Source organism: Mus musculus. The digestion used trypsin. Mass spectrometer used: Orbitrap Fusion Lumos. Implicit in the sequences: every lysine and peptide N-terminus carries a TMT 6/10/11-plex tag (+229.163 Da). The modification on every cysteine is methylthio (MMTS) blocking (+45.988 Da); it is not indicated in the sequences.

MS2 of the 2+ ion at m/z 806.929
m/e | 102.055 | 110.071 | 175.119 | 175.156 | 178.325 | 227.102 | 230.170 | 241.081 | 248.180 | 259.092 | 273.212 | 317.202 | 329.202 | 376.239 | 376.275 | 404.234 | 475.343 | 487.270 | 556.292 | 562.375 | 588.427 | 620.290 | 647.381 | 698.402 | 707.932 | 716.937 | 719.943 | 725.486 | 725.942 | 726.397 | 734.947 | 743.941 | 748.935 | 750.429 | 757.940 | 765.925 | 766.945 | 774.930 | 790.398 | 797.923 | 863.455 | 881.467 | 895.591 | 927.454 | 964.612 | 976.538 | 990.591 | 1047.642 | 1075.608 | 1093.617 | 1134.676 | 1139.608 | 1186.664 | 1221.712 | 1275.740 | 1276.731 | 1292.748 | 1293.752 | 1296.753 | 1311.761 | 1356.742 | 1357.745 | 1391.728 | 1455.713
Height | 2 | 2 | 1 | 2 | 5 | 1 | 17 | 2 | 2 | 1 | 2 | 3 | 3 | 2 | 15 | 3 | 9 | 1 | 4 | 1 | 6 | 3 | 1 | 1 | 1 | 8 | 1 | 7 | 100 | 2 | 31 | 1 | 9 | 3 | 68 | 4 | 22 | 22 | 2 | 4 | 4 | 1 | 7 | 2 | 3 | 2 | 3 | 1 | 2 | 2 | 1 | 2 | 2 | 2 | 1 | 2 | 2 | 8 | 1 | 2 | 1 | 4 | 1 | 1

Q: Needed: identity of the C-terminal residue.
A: K, lysine.

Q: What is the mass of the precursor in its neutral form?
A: Taking the proton mass 1.00728 off the m/z and then multiplying by 2 gives 1611.843 Da.

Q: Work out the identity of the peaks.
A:
110.07 → imm. H
230.17 → intact tag
317.20 → b1
376.24 → a2
376.28 → y1
404.23 → b2
475.34 → y2
487.27 → b3-CH4SO
588.43 → y3
620.29 → b4-H3PO4
725.49 → y4
757.94 → precursor-H3PO4²⁺
774.93 → precursor-CH4SO²⁺
790.40 → b6-H3PO4
797.92 → precursor-H2O²⁺
895.59 → y6
927.45 → b7-H3PO4
964.61 → y7-H3PO4
1139.61 → b9-H3PO4

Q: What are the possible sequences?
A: SSM[Oxidation]S[Phospho]GLHLVK
Estimated confidence: 95%

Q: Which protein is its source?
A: Acetyl-CoA carboxylase 1 (Acaca, Q5SWU9), residues 76 to 85.